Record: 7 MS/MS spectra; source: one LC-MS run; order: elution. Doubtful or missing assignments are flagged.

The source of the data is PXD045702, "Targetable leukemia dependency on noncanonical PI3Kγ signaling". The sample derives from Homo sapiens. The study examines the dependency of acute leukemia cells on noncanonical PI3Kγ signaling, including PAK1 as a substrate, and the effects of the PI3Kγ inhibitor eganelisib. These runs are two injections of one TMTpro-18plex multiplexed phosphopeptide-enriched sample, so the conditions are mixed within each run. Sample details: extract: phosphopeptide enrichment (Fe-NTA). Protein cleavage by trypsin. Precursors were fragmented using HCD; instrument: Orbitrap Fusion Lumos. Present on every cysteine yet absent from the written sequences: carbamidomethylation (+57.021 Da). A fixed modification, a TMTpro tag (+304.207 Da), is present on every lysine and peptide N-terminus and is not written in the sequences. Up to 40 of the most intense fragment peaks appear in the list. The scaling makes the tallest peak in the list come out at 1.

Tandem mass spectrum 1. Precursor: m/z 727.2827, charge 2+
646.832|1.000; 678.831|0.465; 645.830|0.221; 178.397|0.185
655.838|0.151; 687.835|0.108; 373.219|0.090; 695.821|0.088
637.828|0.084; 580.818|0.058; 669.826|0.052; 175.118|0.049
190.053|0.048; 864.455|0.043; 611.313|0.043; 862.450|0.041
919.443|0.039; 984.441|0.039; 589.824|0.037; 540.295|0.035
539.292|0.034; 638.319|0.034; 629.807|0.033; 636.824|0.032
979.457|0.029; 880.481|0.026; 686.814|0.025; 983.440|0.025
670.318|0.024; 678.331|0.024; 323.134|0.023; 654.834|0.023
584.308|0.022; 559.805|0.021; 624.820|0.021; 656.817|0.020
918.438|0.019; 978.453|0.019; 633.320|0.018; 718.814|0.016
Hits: unknown

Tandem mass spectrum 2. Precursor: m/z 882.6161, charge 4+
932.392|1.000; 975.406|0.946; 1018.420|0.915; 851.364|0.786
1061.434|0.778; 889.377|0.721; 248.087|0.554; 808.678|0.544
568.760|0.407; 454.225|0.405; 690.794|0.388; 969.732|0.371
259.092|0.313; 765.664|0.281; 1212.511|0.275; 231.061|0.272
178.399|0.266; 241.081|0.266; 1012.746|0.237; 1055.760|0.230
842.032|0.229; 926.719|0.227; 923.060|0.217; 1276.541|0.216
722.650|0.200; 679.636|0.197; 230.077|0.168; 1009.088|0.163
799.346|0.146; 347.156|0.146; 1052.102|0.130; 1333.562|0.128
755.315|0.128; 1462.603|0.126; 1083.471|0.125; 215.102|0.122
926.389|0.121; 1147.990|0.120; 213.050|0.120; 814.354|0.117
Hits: not identified

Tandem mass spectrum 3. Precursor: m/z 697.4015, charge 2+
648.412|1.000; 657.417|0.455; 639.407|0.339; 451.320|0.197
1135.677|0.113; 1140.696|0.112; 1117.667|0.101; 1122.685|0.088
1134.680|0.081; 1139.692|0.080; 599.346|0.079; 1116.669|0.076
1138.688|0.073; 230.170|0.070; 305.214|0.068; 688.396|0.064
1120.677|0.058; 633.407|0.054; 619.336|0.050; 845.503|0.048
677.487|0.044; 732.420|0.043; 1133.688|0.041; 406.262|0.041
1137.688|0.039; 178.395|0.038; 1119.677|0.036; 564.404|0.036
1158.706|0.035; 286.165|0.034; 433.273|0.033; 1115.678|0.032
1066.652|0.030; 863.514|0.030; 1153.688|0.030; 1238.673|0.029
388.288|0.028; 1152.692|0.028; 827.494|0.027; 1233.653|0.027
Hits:
1. TGSS(+79.97)LLK (0.45)
2. TGS(+79.97)SLLK (0.20)
Localization is not certain.
Interpreted peaks (top candidate):
648.412|1.000 "precursor-H3PO4++"; 657.417|0.455 "?"; 639.407|0.339 "?"; 451.320|0.197 "y1"
1135.677|0.113 "?"; 1140.696|0.112 "?"; 1117.667|0.101 "?"; 1122.685|0.088 "?"
1134.680|0.081 "?"; 1139.692|0.080 "?"; 599.346|0.079 "?"; 1116.669|0.076 "?"
1138.688|0.073 "?"; 230.170|0.070 "?"; 305.214|0.068 "tag ion"; 688.396|0.064 "precursor-H2O++"
1120.677|0.058 "?"; 633.407|0.054 "?"; 619.336|0.050 "b4-H3PO4"; 845.503|0.048 "b6-H3PO4"
677.487|0.044 "y3"; 732.420|0.043 "b5-H3PO4"; 1133.688|0.041 "?"; 406.262|0.041 "b1"
1137.688|0.039 "?"; 178.395|0.038 "?"; 1119.677|0.036 "?"; 564.404|0.036 "y2"
1158.706|0.035 "?"; 286.165|0.034 "?"; 433.273|0.033 "?"; 1115.678|0.032 "?"
1066.652|0.030 "?"; 863.514|0.030 "?"; 1153.688|0.030 "?"; 1238.673|0.029 "?"
388.288|0.028 "?"; 1152.692|0.028 "?"; 827.494|0.027 "?"; 1233.653|0.027 "?"

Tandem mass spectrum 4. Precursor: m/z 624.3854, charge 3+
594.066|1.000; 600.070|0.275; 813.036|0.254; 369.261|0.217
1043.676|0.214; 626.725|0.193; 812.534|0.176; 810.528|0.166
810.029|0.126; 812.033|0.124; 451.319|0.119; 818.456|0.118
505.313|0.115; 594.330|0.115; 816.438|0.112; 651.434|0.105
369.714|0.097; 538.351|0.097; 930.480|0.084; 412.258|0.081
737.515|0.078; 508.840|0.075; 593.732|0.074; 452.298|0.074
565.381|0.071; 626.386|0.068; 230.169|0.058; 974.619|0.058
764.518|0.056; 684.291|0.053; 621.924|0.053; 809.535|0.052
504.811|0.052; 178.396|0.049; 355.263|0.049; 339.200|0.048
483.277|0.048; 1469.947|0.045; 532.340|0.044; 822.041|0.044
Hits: unknown

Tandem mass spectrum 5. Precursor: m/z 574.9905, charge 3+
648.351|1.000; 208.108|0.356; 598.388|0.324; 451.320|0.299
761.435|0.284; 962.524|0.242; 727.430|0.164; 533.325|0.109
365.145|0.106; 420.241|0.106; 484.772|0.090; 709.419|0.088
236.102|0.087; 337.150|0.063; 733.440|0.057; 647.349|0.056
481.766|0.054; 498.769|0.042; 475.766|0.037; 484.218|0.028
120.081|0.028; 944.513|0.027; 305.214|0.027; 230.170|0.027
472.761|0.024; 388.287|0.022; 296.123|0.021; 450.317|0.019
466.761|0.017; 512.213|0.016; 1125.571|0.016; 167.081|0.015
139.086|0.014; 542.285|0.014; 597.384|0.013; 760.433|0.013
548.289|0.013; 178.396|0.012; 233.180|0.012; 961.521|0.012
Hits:
1. SLVSTM(+15.99)GEFK (0.35)
Interpreted peaks:
648.351|1.000 "?"; 208.108|0.356 "?"; 598.388|0.324 "y2"; 451.320|0.299 "y1"
761.435|0.284 "?"; 962.524|0.242 "?"; 727.430|0.164 "y3"; 533.325|0.109 "?"
365.145|0.106 "?"; 420.241|0.106 "?"; 484.772|0.090 "?"; 709.419|0.088 "y3-H2O"
236.102|0.087 "?"; 337.150|0.063 "?"; 733.440|0.057 "?"; 647.349|0.056 "?"
481.766|0.054 "?"; 498.769|0.042 "?"; 475.766|0.037 "?"; 484.218|0.028 "?"
120.081|0.028 "imm F"; 944.513|0.027 "?"; 305.214|0.027 "tag ion"; 230.170|0.027 "?"
472.761|0.024 "?"; 388.287|0.022 "?"; 296.123|0.021 "?"; 450.317|0.019 "?"
466.761|0.017 "?"; 512.213|0.016 "?"; 1125.571|0.016 "b8"; 167.081|0.015 "?"
139.086|0.014 "?"; 542.285|0.014 "?"; 597.384|0.013 "?"; 760.433|0.013 "?"
548.289|0.013 "?"; 178.396|0.012 "?"; 233.180|0.012 "?"; 961.521|0.012 "?"

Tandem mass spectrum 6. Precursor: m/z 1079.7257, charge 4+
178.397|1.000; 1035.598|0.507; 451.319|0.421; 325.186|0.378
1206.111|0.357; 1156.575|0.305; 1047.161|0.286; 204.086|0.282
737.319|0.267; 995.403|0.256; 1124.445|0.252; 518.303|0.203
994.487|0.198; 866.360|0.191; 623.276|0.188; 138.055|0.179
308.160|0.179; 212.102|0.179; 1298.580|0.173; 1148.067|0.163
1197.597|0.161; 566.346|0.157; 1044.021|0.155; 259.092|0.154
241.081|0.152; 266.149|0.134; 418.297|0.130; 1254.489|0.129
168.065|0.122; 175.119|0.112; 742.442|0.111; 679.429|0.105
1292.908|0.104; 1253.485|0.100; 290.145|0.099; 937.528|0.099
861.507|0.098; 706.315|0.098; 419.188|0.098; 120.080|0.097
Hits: no confident match

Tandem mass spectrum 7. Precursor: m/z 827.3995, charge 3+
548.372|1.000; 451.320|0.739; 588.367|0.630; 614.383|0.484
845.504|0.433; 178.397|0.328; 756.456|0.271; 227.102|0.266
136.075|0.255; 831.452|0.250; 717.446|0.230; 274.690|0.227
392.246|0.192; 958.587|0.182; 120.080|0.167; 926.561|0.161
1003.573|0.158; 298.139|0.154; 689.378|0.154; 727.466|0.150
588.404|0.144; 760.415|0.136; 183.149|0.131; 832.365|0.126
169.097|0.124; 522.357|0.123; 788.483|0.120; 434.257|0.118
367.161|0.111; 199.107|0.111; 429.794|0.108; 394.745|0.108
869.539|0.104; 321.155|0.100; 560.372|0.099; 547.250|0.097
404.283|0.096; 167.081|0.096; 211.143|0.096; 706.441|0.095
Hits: no reliable match